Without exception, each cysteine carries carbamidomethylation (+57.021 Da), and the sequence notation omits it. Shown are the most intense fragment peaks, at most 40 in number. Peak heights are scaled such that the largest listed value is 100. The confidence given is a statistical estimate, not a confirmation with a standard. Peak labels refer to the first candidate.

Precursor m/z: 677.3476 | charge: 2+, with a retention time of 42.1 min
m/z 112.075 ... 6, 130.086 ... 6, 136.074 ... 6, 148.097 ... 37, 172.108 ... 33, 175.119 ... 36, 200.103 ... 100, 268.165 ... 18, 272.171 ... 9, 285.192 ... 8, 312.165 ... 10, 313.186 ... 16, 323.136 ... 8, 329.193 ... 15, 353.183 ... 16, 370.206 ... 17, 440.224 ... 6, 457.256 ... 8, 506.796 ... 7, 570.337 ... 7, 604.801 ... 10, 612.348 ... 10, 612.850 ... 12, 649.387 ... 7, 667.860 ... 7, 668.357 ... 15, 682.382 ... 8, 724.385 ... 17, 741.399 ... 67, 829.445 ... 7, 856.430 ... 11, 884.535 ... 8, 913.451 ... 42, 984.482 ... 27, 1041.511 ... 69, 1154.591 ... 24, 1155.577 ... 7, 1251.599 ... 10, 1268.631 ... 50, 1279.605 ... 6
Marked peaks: y_1 +R (175.119), y_2 +P (272.171), y_3 +G (329.193), y_9 (856.430), y_10 +Q (984.482), y_11 +G (1041.511), y_12 +L (1154.591), y_14 +GG (1268.631), b_3 +[Dimethyl]-GGG (200.103), b_4 +L (313.186), b_5 +G (370.206), y_3-17 (312.165), y_14-17 (1251.599), a_3 (172.108), a_4 (285.192)
ID: [Dimethyl]-GGGLGQGVQGDAGPR [85%]
Precursor mass error: +0.7 ppm | Intensity explained: 55% | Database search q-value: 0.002 | Protein: WW domain-containing protein (Yap1, Q3U046) | Residues: 36-50 | Measured neutral mass: 1352.681 Da | Order not shown by the fragments: G7-A12

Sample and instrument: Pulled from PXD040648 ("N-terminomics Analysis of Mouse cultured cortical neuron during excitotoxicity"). In terms of species, the sample is from Mus musculus. The study asks which neuronal proteins are proteolytically processed during glutamate-induced excitotoxicity, using N-terminomics (TAILS) on cultured mouse cortical neurons. Untreated neurons and neurons treated with 100 µM glutamate, with or without 20 µM calpeptin, for 30 or 240 min were differentially dimethyl-labelled and combined 1:1, in three biological replicates. These runs appear to be fractions of a calpeptin plus glutamate, 240 min, replicate 3 mix. Conditions of this sample: strain: C57BL/6; material: primary cortical neurons (embryonic, 7 days in vitro); medium: neurobasal medium with B27; extract: N-terminal peptide enrichment (TAILS); fraction: fraction 1. The protease used was trypsin. Mass spectrometer LTQ Orbitrap, fragmentation HCD.